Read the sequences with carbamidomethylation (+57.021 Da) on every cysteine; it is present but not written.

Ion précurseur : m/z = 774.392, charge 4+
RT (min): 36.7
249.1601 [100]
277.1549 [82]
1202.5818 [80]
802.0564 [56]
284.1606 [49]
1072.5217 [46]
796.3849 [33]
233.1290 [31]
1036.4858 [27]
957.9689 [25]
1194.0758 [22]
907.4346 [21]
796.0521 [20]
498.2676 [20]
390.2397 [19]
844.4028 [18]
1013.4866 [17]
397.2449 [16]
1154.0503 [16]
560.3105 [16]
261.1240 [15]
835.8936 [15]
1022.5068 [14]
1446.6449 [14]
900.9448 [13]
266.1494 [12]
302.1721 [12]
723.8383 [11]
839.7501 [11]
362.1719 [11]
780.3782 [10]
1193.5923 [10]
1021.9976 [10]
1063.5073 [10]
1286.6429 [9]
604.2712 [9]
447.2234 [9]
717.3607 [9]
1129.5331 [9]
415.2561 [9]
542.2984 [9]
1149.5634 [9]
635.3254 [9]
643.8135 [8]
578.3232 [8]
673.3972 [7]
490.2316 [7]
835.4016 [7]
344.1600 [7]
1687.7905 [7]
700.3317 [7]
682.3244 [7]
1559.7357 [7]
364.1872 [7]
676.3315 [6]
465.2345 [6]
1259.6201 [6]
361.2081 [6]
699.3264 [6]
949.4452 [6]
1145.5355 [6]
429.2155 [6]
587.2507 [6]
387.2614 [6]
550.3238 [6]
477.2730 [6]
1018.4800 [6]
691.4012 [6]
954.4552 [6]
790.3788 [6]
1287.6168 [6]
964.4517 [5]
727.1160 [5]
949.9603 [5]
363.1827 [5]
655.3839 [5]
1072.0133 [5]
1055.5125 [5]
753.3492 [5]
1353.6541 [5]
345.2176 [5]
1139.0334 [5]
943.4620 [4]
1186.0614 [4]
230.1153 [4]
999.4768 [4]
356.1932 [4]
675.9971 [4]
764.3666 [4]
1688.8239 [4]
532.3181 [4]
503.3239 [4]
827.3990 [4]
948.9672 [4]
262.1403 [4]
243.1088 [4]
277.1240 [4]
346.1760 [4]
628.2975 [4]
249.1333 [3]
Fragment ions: 262.14 y2 +DK, 361.21 y3 +V, 498.27 y4 +H, 635.33 y5 +H, 907.43 y8 +GSQ, 1036.49 y9 +E, 1149.56 y10 +I, 1286.64 y11 +H, 643.81 y11^2, 1446.64 y12 +C, 723.84 y12^2, 1559.74 y13 +I, 780.38 y13^2, 1687.79 y14 +Q, 844.40 y14^2, 900.94 y15^2 +I, 957.97 y16^2 +N, 1022.00 y17^2 +Q, 1072.52 y18^2 +T, 1154.05 y19^2 +Y, 1202.58 y20^2 +P, 802.06 y20^3, 839.75 y21^3 +L, 277.15 b2 +IY, 390.24 b3 +I, 477.27 b4 +S, 578.32 b5 +T, 691.40 b6 +L, 1018.48 y9-H2O, 835.40 y14-H2O^2, 835.89 y14-NH3^2, 948.97 y16-H2O^2, 949.45 y16-NH3^2, 1013.49 y17-NH3^2, 1063.51 y18-H2O^2, 1145.54 y19-NH3^2, 1193.59 y20-H2O^2, 1194.08 y20-NH3^2, 560.31 b5-H2O, 673.40 b6-H2O, 249.16 a2, 550.32 a5, 230.12 internal-TQ, 233.13 internal-PY-CO, 243.11 internal-QN, 261.12 internal-PY, 284.16 internal-IST-H2O, 302.17 internal-IST, 344.16 internal-TQN, 346.18 internal-YIS-H2O, 356.19 internal-QNI, 362.17 internal-PYT, 364.19 internal-YIS, 415.26 internal-ISTL, 465.23 internal-YIST, 490.23 internal-PYTQ, 604.27 internal-PYTQN, 717.36 internal-PYTQNI, 1022.51 y17^2 iso1
Leading candidate: IYISTLPYTQNIQICHIEGSQHHVDK (confidence 0.99)
Formula: C137H212N38O42S
Calculated monoisotopic mass: 3093.5342 Da
Explained intensity: 78%
Bonds covered: 21 of 25
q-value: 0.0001
From protein: A-kinase anchor protein 1, mitochondrial (Akap1, O08715)
Species: Mus musculus
Neutral mass: 3093.539 Da

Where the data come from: This sample is of Mus musculus origin. Sample conditions: strain: B16F10; material: cells; genotype: stable expression of TurboID-MFN2; extract: streptavidin pull-down of biotinylated proteins. Proteins were proteolysed with trypsin. MS instrument: Q Exactive | fragmentation: HCD.